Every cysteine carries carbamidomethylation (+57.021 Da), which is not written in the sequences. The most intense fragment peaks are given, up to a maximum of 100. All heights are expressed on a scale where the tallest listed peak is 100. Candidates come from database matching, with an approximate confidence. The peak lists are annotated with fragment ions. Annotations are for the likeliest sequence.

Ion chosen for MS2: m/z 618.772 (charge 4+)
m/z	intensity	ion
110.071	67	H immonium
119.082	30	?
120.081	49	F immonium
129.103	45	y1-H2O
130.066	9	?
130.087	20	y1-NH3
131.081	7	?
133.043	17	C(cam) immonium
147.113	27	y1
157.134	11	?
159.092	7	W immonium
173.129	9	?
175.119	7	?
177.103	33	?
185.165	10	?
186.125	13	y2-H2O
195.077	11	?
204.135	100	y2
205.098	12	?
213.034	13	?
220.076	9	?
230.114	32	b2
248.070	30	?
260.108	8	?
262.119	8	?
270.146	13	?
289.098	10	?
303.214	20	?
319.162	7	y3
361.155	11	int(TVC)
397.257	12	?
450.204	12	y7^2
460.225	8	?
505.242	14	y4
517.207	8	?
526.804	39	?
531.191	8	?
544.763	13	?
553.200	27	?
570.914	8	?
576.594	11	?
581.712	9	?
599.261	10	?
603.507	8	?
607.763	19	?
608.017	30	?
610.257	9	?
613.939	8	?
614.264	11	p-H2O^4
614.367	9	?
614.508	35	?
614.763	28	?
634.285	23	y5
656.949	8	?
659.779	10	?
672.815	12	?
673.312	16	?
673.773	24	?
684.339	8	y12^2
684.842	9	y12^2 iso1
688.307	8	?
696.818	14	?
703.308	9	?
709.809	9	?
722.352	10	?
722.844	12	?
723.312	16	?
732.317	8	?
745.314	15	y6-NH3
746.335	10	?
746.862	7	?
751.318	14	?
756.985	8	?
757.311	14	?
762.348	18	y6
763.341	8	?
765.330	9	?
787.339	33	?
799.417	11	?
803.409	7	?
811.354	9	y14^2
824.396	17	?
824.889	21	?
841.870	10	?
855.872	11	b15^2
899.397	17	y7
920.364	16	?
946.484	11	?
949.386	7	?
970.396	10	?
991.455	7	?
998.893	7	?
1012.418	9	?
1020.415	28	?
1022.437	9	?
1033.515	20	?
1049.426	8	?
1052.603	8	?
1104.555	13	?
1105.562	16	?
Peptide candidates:
1. TQTVCNFTDGALVQHQEWDGK and a potassium ion in place of a proton (+37.956 Da), position not fixed by the fragments [0.90]
Measured neutral mass: 2471.059 Da

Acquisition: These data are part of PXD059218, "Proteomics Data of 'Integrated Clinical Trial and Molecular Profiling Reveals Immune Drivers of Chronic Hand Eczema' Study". Biological source: Homo sapiens. Sample details: material: skin. Protease: trypsin. Acquisition: HCD on Orbitrap Exploris 480.